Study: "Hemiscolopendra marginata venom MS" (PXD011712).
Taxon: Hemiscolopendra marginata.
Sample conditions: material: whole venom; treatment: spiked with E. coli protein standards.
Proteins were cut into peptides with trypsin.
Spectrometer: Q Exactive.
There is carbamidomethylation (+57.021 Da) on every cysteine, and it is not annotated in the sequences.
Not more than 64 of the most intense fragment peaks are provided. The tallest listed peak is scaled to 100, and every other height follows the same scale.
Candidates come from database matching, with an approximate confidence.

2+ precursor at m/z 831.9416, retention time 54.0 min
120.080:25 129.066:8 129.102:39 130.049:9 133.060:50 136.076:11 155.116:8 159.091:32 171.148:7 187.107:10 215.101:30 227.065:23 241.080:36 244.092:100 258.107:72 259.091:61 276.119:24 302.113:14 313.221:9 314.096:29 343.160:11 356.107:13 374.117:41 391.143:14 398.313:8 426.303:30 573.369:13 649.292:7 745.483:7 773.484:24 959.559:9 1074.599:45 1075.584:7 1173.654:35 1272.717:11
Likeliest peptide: KLAIFSLWDVVDQE, probability 99%
Molecular formula: C78H119N17O23 | Calculated monoisotopic mass: 1661.8665 Da | Precursor mass error: +1.3 ppm | Explained intensity: 71% | Bonds covered: 9 of 13 | Protein: Scol-DUF3472 (A0A646QFL5) | Neutral mass: 1661.869 Da | Specificity: one end was not made by the enzyme
Annotation:
120.080: F immonium
130.049: y_1-H2O
159.091: W immonium
187.107: DV-CO internal
215.101: DV internal
244.092: DQ internal
258.107: y_2-H2O
259.091: y_2-NH3
276.119: y_2
302.113: WD internal
313.221: b_3
343.160: VDQ internal
374.117: y_3-NH3
391.143: y_3
426.303: b_4
573.369: b_5
773.484: b_7
959.559: b_8
1074.599: b_9
1173.654: b_10
1272.717: b_11